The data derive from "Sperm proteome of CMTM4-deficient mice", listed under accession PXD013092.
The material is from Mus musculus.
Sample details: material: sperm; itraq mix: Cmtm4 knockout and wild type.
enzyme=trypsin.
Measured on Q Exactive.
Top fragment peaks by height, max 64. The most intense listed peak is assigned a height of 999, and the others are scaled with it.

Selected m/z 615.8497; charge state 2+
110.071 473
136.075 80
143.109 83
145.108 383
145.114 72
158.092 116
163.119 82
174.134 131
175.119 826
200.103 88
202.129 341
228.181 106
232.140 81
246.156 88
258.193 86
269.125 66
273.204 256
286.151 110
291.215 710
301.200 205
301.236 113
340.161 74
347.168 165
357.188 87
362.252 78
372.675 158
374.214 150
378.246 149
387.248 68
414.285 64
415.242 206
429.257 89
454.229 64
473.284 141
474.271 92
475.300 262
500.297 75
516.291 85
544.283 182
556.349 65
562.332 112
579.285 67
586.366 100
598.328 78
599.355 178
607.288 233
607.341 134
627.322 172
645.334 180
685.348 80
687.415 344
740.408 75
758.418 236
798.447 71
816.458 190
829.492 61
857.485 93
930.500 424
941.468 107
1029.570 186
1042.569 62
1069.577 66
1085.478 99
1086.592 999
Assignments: [(175.119, "y(1) +R"), (374.214, "y(3) +AQ"), (473.284, "y(4) +V"), (586.366, "y(5) +L"), (687.415, "y(6) +T"), (816.458, "y(7) +E"), (930.500, "y(8) +N"), (1029.570, "y(9) +V"), (202.129, "b(1) +(+144.10)-G"), (301.200, "b(2) +V"), (415.242, "b(3) +N"), (544.283, "b(4) +E"), (645.334, "b(5) +T"), (758.418, "b(6) +L"), (857.485, "b(7) +V"), (158.092, "y(1)-NH3"), (286.151, "y(2)-NH3"), (357.188, "y(3)-NH3"), (798.447, "y(7)-H2O"), (627.322, "b(5)-H2O"), (740.408, "b(6)-H2O"), (174.134, "a(1)"), (273.204, "a(2)"), (387.248, "a(3)"), (516.291, "a(4)"), (829.492, "a(7)"), (607.341, "prec-NH3++"), (200.103, "internal AQ"), (145.108, "cleaved tag")]
Best candidate: (+144.10)-GVNETLVAQR (very strong)
Modified residues: an iTRAQ 4-plex tag on the N-terminus
Calculated monoisotopic mass: 1229.6850 Da
Share of listed intensity explained: 51%
Backbone bonds with an ion: 8 of 9
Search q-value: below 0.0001
Organism: Mus musculus
Order not fixed by the main ion series: A8-Q9